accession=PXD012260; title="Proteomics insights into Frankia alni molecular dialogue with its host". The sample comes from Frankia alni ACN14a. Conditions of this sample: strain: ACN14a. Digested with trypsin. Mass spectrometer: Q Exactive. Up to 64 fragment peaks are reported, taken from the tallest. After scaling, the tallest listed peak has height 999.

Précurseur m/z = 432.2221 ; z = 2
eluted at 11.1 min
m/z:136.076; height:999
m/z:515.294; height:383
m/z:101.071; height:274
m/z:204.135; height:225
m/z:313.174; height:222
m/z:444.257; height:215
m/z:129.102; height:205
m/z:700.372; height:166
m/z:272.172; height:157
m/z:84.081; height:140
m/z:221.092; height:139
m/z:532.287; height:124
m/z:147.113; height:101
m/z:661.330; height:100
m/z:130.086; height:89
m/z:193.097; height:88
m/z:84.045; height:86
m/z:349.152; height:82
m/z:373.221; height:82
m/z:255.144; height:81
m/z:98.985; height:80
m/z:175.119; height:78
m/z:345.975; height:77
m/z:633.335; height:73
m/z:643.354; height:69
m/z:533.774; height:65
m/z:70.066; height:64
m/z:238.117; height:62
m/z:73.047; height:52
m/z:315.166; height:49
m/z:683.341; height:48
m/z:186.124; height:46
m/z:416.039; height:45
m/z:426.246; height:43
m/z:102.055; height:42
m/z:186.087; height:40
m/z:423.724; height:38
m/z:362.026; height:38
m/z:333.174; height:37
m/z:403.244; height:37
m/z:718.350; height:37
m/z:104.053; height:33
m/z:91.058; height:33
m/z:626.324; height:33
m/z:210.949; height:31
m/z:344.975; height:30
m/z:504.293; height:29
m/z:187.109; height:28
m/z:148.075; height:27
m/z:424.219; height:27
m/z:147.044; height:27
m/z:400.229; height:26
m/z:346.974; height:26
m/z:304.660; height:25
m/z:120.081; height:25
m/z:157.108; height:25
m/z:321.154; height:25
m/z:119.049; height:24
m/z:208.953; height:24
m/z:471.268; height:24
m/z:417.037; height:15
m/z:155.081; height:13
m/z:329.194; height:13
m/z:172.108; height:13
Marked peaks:
70.066: imm. P
84.045: imm. Q-NH3
101.071: imm. Q
136.076: imm. Y
157.108: y1-H2O
175.119: y1
186.087: int. GQ
193.097: a2
221.092: b2
255.144: y2-NH3
272.172: y2
313.174: y6-H2O 2+
321.154: a3
349.152: b3
373.221: y3
426.246: y4-H2O
444.257: y4
515.294: y5
626.324: y6-NH3
643.354: y6
700.372: y7
First choice: YGQAATPR
Confidence: high, 99%
PTMs: none; Share of listed intensity explained: 59%; Bond coverage: 7 of 7; Species: Frankia alni; Observed mass: 862.430 Da; Order taken from the database: none
Looks chimeric with: RVFEEGK/2 at m/z 432.73, with y1 147.113, y2 204.135, b3 403.244, b4 532.287, b5 661.330, b6 718.350